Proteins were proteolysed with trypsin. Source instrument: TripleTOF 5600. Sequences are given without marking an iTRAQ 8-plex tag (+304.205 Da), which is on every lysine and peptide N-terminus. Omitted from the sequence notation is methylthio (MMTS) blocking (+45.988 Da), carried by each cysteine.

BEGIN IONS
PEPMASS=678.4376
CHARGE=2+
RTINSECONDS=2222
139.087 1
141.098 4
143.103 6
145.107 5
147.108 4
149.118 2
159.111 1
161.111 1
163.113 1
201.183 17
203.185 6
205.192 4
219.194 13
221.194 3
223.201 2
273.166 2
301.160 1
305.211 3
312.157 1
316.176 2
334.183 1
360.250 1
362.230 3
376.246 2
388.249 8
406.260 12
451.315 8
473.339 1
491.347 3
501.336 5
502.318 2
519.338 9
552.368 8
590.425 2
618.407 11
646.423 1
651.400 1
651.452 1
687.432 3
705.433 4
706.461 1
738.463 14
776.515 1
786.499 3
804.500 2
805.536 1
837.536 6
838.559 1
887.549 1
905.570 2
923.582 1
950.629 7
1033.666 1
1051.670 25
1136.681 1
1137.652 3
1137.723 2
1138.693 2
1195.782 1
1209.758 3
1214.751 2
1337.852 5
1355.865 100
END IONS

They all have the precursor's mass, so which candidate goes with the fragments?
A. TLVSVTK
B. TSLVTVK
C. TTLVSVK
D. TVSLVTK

Best fit: A
Count the b and y ions that match: 11 for A, 5 for B, 4 for C and 7 for D.

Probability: 99%
Explained peaks:
- 451.315: y1
- 552.368: y2
- 738.463: y4
- 837.536: y5
- 950.629: y6
- 406.260: b1
- 519.338: b2
- 618.407: b3
- 705.433: b4
- 804.500: b5
- 905.570: b6
- 501.336: b2-H2O
- 687.432: b4-H2O
- 786.499: b5-H2O
- 887.549: b6-H2O
- 491.347: a2
- 590.425: a3
- 776.515: a5
- 1355.865: p
- 305.211: cleaved tag